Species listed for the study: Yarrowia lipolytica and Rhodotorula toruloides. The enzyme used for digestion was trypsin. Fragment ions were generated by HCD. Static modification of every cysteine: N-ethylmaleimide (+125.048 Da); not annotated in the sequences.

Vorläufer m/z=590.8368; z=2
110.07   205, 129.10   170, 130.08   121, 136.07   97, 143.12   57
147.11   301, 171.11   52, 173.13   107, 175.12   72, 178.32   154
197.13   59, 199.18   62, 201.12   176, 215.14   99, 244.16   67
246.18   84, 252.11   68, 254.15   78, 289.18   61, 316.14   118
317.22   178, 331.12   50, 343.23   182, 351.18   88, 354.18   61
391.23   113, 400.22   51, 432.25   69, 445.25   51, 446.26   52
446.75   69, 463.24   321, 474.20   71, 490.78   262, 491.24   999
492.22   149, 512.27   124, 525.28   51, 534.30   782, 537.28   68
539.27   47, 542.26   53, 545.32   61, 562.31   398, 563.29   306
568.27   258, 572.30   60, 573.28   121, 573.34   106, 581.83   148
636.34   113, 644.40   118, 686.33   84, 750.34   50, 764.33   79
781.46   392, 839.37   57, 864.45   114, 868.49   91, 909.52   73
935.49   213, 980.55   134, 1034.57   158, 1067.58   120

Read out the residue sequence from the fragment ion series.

For the precursor at m/z 590.8368 in charge state 2+, the neutral mass is 1179.659 Da.

y-ion ladder, read starting at the C-terminus, from H2O plus a proton (19.018):
y1 147.11: +128.09 = K
y2 246.18: +99.07 = V
y3 317.22: +71.04 = A
y4 432.25: +115.03 = D
y5 545.32: +113.07 = L/I
y6 644.40: +99.08 = V
y7 781.46: +137.06 = H
y8 909.52: +128.06 = Q
y9 980.55: +71.03 = A
y10 1067.58: +87.03 = S
Step from the last y ion to MH+: 113.09 = L/I

Take a proton (1.007) as the start and read the b series from the N-terminus:
b2 201.12: +200.11 = a gap consistent with L/I + S, or T + V
b4 400.22: +199.10 = a gap consistent with A + Q
b5 537.28: +137.06 = H
b6 636.34: +99.06 = V
b8 864.45: +228.11 = a gap consistent with D + L/I, or E + V, or M + P
b9 935.49: +71.04 = A
b10 1034.57: +99.08 = V
From the last b ion to the whole peptide (MH+ - H2O): 128.09 = K

Peptide match ISAQHVLDAVK; calc. mass 1179.661 Da. These steps cannot tell L from I.

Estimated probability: 0.99
Ion assignments: 147.11: y1; 246.18: y2; 317.22: y3; 432.25: y4; 545.32: y5; 644.40: y6; 781.46: y7; 391.23: y7++; 909.52: y8; 980.55: y9; 490.78: y9++; 1067.58: y10; 534.30: y10++; 201.12: b2; 400.22: b4; 537.28: b5; 636.34: b6; 864.45: b8; 935.49: b9; 1034.57: b10; 129.10: y1-H2O; 130.08: y1-NH3; 446.26: y8-H2O++; 446.75: y8-NH3++; 525.28: y10-H2O++; 254.15: b3-H2O; 173.13: a2; 244.16: a3; 581.83: parent-H2O++; 143.12: internal-AV-CO; 171.11: internal-AV; 110.07: H immonium